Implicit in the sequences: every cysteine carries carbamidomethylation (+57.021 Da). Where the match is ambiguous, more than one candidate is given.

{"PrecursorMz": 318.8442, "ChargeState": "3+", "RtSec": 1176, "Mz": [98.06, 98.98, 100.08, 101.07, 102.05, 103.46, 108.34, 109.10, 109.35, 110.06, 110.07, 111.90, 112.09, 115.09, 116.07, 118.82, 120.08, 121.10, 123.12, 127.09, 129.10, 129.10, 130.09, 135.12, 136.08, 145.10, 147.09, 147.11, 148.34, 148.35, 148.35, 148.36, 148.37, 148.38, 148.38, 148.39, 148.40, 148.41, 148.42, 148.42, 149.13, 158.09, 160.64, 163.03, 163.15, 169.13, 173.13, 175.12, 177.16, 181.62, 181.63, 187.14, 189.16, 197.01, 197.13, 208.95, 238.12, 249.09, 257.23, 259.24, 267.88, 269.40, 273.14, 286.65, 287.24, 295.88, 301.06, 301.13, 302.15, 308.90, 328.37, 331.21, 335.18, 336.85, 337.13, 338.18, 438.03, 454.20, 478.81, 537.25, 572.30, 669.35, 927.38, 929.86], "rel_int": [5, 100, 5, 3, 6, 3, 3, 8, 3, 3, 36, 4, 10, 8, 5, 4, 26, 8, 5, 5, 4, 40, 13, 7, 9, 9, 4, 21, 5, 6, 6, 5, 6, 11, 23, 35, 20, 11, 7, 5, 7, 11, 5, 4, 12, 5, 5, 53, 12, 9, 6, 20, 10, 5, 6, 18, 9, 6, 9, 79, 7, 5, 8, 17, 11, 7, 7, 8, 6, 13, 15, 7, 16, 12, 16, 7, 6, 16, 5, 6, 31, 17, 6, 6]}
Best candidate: ATLPPHYR
Confidence in the match: near certain, 99%
Close rivals: none
Mods: none
Chemical formula: C44H67N13O11
Intensity explained: 22%
Bonds covered: 5 of 7
Observed mass: 953.511 Da
Order not fixed by the main ion series: A1-L3
Marked peaks: 110.07 immonium H | 112.09 immonium R-NH3 | 136.08 immonium Y | 145.10 a2 | 158.09 y1-NH3 | 175.12 y1 | 238.12 y3^2 | 286.65 y4^2 | 335.18 y5^2 | 338.18 y2 | 572.30 y4 | 669.35 y5

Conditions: The specimen is from Cricetulus griseus. Peptides were produced with trypsin as the protease. The peptide ions were fragmented by HCD; the mass spectrometer was Orbitrap Eclipse.